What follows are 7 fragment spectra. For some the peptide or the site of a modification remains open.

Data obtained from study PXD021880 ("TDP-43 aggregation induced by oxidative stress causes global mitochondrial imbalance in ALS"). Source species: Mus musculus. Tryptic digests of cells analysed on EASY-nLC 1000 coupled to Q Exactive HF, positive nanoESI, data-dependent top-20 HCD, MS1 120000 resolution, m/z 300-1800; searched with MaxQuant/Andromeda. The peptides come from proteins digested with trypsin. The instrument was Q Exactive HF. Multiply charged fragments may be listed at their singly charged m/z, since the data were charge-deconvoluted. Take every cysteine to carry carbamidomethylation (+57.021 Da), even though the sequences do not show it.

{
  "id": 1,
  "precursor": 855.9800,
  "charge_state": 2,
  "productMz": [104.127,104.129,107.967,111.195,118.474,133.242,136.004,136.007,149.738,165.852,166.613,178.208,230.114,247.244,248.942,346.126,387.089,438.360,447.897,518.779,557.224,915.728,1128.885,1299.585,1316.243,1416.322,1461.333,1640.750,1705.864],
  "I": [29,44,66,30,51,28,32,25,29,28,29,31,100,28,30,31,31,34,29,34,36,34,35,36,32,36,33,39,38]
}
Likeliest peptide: unknown

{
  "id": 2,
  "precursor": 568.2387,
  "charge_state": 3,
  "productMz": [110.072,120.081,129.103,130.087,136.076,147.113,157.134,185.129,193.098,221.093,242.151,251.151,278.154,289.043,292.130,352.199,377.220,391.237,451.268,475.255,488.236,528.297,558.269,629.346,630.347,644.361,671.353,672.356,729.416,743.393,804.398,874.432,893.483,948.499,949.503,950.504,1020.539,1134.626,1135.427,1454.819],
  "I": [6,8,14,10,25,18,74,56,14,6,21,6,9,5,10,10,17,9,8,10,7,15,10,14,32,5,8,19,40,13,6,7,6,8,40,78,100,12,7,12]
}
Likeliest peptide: QASSDYDWNESICK [0.60]
Peak assignments: 129.103 y1-H2O, 130.087 y1-NH3, 136.076 imm(Y), 147.113 y1

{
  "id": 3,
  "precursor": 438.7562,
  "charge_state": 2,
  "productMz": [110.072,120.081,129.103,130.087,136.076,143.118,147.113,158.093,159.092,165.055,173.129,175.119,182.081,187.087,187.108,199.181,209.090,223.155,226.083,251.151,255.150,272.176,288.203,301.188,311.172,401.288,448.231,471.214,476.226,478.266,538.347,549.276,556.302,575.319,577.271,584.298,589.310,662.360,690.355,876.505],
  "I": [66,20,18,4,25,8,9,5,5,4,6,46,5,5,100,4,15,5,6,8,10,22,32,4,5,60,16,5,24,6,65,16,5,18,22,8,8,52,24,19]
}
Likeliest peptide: (-17.03)-QNIHLIR [0.85]
Chemical formula: C39H65N13O10 | Explained intensity: 46%
Peak assignments: 110.072 imm(H), 158.093 y1-NH3, 175.119 y1, 223.155 internal IH-CO, 226.083 b2, 251.151 internal IH, 288.203 y2, 311.172 a3, 401.288 y3, 448.231 a4, 476.226 b4, 538.347 y4, 589.310 b5, 876.505 parent

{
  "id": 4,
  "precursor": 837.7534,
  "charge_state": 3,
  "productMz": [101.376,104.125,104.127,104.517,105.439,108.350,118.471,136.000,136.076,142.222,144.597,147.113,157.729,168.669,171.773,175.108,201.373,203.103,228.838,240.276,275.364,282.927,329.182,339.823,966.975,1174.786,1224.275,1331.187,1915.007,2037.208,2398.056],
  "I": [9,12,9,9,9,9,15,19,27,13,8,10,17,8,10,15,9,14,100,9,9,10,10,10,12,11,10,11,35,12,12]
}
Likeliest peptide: not identified

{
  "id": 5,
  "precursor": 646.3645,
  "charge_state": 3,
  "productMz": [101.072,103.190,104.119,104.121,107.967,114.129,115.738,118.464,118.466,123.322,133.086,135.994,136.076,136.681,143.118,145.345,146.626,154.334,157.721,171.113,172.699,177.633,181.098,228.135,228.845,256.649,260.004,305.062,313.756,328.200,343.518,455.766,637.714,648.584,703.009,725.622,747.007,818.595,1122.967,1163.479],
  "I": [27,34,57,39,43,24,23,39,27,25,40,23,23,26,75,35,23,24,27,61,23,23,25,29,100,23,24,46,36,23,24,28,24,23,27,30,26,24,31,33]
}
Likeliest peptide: unknown

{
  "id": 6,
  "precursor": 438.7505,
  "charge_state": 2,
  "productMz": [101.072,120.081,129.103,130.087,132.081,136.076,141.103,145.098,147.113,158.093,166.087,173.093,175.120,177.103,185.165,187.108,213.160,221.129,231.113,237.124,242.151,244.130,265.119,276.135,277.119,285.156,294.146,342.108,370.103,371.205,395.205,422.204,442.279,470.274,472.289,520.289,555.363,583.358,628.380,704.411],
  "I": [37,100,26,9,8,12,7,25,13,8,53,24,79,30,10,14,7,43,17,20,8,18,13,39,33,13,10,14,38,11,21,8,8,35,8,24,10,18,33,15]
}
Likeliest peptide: TAALPTFR [0.35]
Peak assignments: 120.081 imm(F), 145.098 a2, 158.093 y1-NH3, 173.093 b2, 175.120 y1, 244.130 b3, 520.289 y4, 704.411 y6

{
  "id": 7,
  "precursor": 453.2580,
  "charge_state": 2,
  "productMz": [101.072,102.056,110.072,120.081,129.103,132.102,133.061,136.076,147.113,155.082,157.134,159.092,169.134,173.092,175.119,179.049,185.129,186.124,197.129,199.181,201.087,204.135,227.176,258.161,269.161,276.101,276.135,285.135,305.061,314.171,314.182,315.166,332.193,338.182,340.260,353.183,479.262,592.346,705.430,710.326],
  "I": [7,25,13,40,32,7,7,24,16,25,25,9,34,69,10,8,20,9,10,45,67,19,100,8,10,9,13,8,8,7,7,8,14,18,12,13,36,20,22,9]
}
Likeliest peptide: AELLFQGK [0.95]
Chemical formula: C42H68N10O12 | Explained intensity: 47%
Peak assignments: 101.072 imm(Q), 102.056 imm(E), 120.081 imm(F), 129.103 y1-H2O, 147.113 y1, 173.092 a2, 186.124 y2-H2O, 201.087 b2, 204.135 y2, 314.171 b3, 314.182 y3-H2O, 315.166 y3-NH3, 332.193 y3, 479.262 y4, 592.346 y5, 705.430 y6